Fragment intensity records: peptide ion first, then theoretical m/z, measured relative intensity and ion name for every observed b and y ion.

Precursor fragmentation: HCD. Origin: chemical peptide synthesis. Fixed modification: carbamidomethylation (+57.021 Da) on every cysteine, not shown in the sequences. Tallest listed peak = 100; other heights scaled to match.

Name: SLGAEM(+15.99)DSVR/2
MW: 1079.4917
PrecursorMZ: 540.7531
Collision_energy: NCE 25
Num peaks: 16
175.119 4 y1
201.123 32 b2
258.145 14 b3
274.187 1 y2
329.182 6 b4
361.219 3 y3
376.666 6 y6++
412.184 4 y7++
440.695 33 y8++
458.225 2 b5
476.246 5 y4
497.237 10 y9++
623.282 12 y5
752.324 22 y6
823.361 10 y7
880.383 100 y8

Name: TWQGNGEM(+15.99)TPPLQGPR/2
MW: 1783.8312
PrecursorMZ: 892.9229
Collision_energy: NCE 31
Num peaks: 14
175.119 4 y1
272.172 6 y2
288.134 23 b2
329.193 21 y3
416.193 5 b3
457.252 9 y4
764.441 100 y7
865.489 21 y8
1012.524 11 y9
1141.567 6 y10
1198.589 12 y11
1312.631 5 y12
1369.653 21 y13
1497.711 4 y14

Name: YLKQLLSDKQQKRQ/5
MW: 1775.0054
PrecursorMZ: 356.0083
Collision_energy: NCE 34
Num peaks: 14
147.076 17 y1
303.178 46 y2
408.246 71 y6++
431.272 62 y3
465.759 29 y7++
509.275 100 y8++
533.308 17 b4
559.331 100 y4
565.817 21 y9++
622.359 4 y10++
687.390 92 y5
815.485 12 y6
930.512 8 y7
1017.544 8 y8

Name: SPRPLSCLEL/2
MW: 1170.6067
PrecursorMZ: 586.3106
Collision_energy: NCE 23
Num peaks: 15
132.102 10 y1
261.145 12 y2
341.193 8 b3
374.229 3 y3
399.700 10 b7++
456.242 28 b8++
520.763 100 b9++
534.259 2 y4
551.330 8 b5
621.291 2 y5
638.362 9 b6
798.393 31 b7
831.428 4 y7
911.477 52 b8
1040.519 25 b9

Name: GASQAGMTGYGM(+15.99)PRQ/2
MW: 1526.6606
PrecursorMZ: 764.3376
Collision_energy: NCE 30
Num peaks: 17
129.066 21 b2
147.076 21 y1
216.098 59 b3
344.156 16 b4
400.230 68 y3
415.194 18 b5
472.215 6 b6
547.266 12 y4
603.255 5 b7
604.287 50 y5
700.308 5 y13++
767.350 22 y6
824.372 87 y7
925.420 86 y8
1056.460 26 y9
1113.482 100 y10
1184.519 57 y11

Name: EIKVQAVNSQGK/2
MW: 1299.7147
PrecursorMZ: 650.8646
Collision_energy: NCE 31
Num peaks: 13
147.113 31 y1
204.134 20 y2
371.229 9 b3
419.225 18 y4
470.297 27 b4
529.801 100 y10++
533.268 27 y5
586.343 20 y11++
632.336 20 y6
703.373 51 y7
831.432 90 y8
930.500 78 y9
1058.595 19 y10

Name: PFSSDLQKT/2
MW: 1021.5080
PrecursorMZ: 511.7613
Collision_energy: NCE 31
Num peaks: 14
120.066 28 y1
245.128 59 b2
248.160 55 y2
332.160 19 b3
376.219 10 y3
419.193 3 b4
463.235 2 y8++
489.303 14 y4
534.219 35 b5
647.304 20 b6
691.362 15 y6
775.362 21 b7
778.394 100 y7
925.463 59 y8

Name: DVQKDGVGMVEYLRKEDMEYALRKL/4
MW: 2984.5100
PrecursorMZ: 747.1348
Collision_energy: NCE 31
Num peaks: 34
132.102 17 y1
215.103 42 b2
260.197 8 y2
343.161 33 b3
382.245 33 y6++
416.298 8 y3
512.286 25 y8++
529.382 42 y4
586.283 17 b5
600.419 67 y5
609.998 8 y14+++
643.305 17 b6
653.012 17 y15+++
654.991 17 b17+++
686.035 25 y16+++
742.373 17 b7
748.722 33 y18+++
763.482 83 y6
776.419 17 y12++
799.394 42 b8
800.752 25 y20+++
832.961 17 y13++
839.094 50 y21+++
881.793 100 y22+++
892.525 33 y7
914.493 50 y14++
924.470 25 b16++
930.435 33 b9
979.014 92 y15++
981.983 8 b17++
1023.566 17 y8
1028.548 50 y16++
1122.579 33 y18++
1258.138 8 y21++